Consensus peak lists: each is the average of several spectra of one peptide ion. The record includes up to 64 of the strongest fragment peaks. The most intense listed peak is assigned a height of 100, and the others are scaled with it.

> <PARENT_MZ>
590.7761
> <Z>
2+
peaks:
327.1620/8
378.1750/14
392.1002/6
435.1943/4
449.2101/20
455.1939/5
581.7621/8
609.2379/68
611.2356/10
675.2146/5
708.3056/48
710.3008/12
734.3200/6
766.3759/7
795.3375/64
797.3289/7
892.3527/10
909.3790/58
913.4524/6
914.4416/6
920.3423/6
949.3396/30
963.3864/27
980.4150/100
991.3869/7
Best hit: SIANSVC[Carbamidomethyl]AC[Carbamidomethyl]AK
Probability correct: 99%
PTMs: carbamidomethylation on C7 and carbamidomethylation on C9
Elemental formula: C46H81N15O17S2
Peak annotations: y_3 = 378.1750; y_4 = 449.2101; y_5 = 609.2379; y_6 = 708.3056; y_7 = 795.3375; y_8 = 909.3790; y_8++ = 455.1939; y_9 = 980.4150; b_9 = 963.3864; y_8-NH3 = 892.3527; prec-H2O++ = 581.7621; C[Carbamidomethyl]AC[Carbamidomethyl] internal = 392.1002

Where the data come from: The sample derives from Zea mays. For these spectra the fragmentation method was CID.